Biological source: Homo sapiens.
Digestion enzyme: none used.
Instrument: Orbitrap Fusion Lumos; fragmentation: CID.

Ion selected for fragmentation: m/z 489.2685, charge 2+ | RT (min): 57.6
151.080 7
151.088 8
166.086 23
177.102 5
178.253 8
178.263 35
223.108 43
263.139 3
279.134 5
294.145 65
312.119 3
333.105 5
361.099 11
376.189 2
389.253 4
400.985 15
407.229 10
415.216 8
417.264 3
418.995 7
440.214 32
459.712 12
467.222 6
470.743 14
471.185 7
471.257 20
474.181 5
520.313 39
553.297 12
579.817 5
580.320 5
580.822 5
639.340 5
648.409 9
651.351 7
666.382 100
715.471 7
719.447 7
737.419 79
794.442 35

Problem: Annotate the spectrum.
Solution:
ion	m/z
y1 +F	166.086
y2 +G	223.108
y3 +A	294.145
y4 +L	407.229
y5 +L	520.313
y6 +K	648.409
y7 +A	719.447
b3-H2O	312.119
b4-H2O	440.214
b5-H2O	553.297
b6-H2O	666.382
b7-H2O	737.419
b8-H2O	794.442

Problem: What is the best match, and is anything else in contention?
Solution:
1. EEAKLLAGF (prob. 99%)